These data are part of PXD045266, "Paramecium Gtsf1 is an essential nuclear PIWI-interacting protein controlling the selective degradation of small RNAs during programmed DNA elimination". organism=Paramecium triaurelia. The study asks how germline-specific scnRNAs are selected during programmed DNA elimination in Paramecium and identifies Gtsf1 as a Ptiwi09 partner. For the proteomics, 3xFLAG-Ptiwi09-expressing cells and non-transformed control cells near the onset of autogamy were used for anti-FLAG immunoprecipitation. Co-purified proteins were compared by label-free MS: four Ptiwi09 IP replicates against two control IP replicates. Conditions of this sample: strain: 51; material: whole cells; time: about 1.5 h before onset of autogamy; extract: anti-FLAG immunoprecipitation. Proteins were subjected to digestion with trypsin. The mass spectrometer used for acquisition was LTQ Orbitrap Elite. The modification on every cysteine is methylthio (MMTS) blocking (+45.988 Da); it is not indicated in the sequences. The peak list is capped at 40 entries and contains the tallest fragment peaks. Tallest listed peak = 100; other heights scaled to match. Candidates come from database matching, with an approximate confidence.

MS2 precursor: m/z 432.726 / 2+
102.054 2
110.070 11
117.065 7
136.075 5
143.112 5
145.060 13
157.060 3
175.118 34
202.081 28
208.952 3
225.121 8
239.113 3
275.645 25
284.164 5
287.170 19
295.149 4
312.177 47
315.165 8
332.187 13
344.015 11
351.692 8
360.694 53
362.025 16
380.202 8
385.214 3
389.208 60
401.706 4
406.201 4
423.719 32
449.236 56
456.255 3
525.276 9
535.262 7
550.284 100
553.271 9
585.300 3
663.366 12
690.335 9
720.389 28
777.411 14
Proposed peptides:
- SGGLTHHR, 0.99
Calculated monoisotopic mass: 863.4362 Da
Intensity explained: 89%
Cleavages seen: 7 of 7
Assignments:
- 110.070: H immonium
- 117.065: a2
- 145.060: b2
- 175.118: y1
- 202.081: b3
- 239.113: int TH
- 275.645: y4++
- 287.170: a4
- 295.149: y2-NH3
- 312.177: y2
- 315.165: b4
- 332.187: y5++
- 351.692: y6-H2O++
- 360.694: y6++
- 380.202: y7-H2O++
- 389.208: y7++
- 423.719: parent-H2O++
- 449.236: y3
- 525.276: a6
- 535.262: b6-H2O
- 550.284: y4
- 553.271: b6
- 663.366: y5
- 690.335: b7
- 720.389: y6
- 777.411: y7